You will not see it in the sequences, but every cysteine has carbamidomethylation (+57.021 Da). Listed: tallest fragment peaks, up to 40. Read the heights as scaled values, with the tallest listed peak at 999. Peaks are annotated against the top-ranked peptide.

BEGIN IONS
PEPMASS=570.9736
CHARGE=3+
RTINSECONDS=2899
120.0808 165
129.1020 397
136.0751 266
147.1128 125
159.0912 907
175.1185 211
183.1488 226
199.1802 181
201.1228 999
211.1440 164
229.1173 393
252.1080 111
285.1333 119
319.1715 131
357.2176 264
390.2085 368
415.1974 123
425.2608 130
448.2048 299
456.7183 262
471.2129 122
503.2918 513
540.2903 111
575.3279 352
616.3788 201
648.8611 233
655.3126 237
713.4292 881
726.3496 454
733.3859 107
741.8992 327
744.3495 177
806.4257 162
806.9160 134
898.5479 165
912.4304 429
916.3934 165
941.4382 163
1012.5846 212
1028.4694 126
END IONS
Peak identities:
y1 +R	175.12
y3 +GS	319.17
y4 +A	390.21
y5 +L	503.29
y6 +L	616.38
y7 +P	713.43
y7 2+	357.22
y9 +GK	898.55
y10 +N	1012.58
y11 2+ +H	575.33
y12 2+ +F	648.86
y13 2+ +W	741.90
y14 2+ +E	806.43
b2 +VE	229.12
b3 +W	415.20
y13-NH3 2+	733.39
a2	201.12
internal PL-CO	183.15
internal PL	211.14
internal HN	252.11
internal FH	285.13
internal WFH	471.21
imm F	120.08
imm W	159.09
Match: VEWFHNGKPLLAGSR
Confidence: 99%
Elemental formula: C79H119N23O20 | Bond coverage: 12 of 14 | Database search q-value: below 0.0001 | Neutral mass: 1709.899 Da | Order not fixed by the main ion series: G7-K8, G13-S14

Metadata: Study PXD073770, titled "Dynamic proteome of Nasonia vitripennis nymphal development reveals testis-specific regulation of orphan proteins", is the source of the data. The material is from Nasonia vitripennis. Digestion: trypsin. Spectra from Q Exactive HF.